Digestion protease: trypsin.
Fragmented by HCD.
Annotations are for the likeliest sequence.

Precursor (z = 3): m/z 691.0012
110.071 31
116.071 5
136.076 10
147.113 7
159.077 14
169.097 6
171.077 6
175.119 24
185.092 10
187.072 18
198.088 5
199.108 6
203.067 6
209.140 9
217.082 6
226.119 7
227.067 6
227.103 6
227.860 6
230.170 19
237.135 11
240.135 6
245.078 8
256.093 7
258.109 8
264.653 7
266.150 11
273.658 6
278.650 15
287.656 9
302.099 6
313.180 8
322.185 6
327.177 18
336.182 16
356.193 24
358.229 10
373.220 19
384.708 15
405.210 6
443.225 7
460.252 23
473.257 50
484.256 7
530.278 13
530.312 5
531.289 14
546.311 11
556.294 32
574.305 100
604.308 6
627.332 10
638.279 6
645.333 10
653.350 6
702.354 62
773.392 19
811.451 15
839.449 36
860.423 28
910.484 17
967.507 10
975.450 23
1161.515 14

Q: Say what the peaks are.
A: 175.119 y1 +R, 373.220 y3 +PT, 460.252 y4 +S, 531.289 y5 +A, 266.150 y5²⁺, 645.333 y6 +N, 702.354 y7 +G, 773.392 y8 +A, 860.423 y9 +S, 975.450 y10 +D, 1161.515 y12 +GE, 358.229 b1 +[TMT6plex]-Q, 473.257 b2 +D, 574.305 b3 +T, 839.449 b6 +PPA, 910.484 b7 +A, 967.507 b8 +G, 356.193 y3-NH3, 443.225 y4-NH3, 556.294 b3-H2O, 653.350 b4-H2O, 546.311 a3, 811.451 a6, 159.077 SA internal, 169.097 PA internal, 185.092 SP internal, 187.072 GE internal, 199.108 TP internal, 203.067 DS internal, 217.082 DT internal, 227.067 ED-H2O internal, 240.135 PAA internal, 245.078 ED internal, 258.109 AGE internal, 302.099 GED internal, 230.170 tag ion

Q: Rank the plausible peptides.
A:
- [TMT6plex]-QDTPPAAGEDSAGNASPTR (99%)

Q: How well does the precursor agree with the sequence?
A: Error in ppm: 0.0 (calculated m/z 691.0012).

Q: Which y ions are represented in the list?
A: y1, y3, y4, y5, y6, y7, y8, y9, y10 and y12.